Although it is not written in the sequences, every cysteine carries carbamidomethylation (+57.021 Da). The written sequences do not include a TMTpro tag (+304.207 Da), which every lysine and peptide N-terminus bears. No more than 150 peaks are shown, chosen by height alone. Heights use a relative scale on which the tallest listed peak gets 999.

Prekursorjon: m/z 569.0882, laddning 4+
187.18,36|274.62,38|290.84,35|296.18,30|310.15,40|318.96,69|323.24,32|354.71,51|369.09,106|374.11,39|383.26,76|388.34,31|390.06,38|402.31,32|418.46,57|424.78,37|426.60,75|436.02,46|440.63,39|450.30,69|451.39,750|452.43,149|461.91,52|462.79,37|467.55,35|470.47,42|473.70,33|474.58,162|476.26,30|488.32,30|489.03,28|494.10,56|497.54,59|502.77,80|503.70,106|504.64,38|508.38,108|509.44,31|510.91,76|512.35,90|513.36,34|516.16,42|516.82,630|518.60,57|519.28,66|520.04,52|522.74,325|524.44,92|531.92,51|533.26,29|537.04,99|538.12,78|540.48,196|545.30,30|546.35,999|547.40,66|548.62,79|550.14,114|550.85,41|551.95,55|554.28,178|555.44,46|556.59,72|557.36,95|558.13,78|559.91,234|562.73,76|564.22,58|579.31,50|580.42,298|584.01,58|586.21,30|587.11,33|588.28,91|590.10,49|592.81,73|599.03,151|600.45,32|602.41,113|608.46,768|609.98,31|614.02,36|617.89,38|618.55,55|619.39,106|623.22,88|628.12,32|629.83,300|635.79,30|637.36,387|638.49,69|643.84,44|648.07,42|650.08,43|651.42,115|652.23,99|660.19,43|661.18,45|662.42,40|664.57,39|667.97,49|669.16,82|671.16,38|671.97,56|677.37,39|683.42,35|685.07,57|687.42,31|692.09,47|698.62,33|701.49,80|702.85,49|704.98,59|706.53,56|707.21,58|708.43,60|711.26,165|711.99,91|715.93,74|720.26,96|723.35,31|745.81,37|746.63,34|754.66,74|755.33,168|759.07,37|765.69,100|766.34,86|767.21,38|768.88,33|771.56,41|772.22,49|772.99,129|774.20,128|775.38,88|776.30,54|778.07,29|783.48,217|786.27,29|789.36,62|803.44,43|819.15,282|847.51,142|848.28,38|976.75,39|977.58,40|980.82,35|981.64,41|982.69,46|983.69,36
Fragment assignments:
y1: 451.39
y2: 580.42
y3: 637.36
y4: 708.43
y5: 765.69
y7^2: 508.38
b4^2: 522.74
b6^2: 629.83
b8^2: 755.33
b9^2: 783.48
b10^2: 819.15
b11^2: 847.51
y3-H2O: 619.39
y1 iso1: 452.43
y3 iso1: 638.49
Peptide call: KPPIDVYSGAGEK
Certainty: 0.99
Lower-ranked matches: nothing close
Calculated monoisotopic mass: 2272.3249 Da; Share of listed intensity explained: 25%; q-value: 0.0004; From protein: Bile salt export pump (Abcb11, Q9QY30); Position in protein: 1058-1070; Neutral mass: 2272.324 Da; Order not fixed by the main ion series: K1-I4, D5-V6, Y7-S8

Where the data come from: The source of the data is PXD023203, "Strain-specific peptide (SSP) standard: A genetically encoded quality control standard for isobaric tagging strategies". Sample origin: Mus musculus. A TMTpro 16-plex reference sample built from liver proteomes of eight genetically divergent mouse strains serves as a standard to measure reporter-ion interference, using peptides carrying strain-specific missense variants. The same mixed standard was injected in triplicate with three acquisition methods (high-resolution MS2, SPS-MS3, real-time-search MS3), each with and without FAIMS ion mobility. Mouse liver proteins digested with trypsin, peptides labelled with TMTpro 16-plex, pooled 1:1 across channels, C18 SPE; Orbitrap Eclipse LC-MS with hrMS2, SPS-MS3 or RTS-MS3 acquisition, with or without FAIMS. Experimental condition: material: liver; mixed channels: liver from 8 mouse strains (129S1/SvImJ, A/J, C57BL/6J, CAST/EiJ, NOD/ShiLtJ, NZO/HlLtJ, PWK/PhJ, WSB/EiJ). Proteins were digested with trypsin. For these measurements the instrument was Orbitrap Eclipse and fragmentation was done by CID. Fragment masses are of low resolution, good to about 0.5 m/z.